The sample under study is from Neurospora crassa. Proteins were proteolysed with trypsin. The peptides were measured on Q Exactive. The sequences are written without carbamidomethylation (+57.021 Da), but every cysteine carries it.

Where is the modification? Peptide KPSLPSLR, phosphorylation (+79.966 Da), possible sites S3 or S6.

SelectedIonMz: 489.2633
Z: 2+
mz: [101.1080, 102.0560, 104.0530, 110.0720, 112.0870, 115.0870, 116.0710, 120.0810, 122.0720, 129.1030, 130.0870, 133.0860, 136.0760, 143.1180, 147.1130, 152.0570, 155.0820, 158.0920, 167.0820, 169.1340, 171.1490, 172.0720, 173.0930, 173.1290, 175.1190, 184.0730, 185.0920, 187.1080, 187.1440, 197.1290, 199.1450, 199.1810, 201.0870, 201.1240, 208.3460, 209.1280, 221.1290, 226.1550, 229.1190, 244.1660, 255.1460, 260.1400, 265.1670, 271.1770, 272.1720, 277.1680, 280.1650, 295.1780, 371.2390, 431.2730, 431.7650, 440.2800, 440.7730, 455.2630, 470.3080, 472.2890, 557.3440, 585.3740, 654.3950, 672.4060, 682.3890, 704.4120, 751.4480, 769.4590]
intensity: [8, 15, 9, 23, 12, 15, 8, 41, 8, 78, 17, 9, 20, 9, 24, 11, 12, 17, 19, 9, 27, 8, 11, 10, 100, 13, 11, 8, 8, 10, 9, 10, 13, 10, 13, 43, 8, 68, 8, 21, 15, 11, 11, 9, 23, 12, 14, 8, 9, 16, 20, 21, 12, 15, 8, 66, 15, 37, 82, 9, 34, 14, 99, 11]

The modification resides on S3; written in full, KPS[Phospho]LPSLR. The ion evidence from y4 at 472.2890 and y5 at 585.3740 matches a modified S3 and not a modification on S6.

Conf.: 0.99
Fragment matches: 175.1190: y1 +R; 472.2890: y4 +PSL; 585.3740: y5 +L; 226.1550: b2 +KP; 158.0920: y1-NH3; 271.1770: y2-NH3; 455.2630: y4-NH3; 654.3950: y6-H3PO4; 751.4480: y7-H3PO4; 209.1280: b2-NH3; 295.1780: b3-H3PO4; 101.1080: a1; 440.2800: p-H3PO4 2+; 167.0820: internal-PS-H2O; 173.1290: internal-SL-CO; 185.0920: internal-PS; 201.1240: internal-SL; 112.0870: imm. R-NH3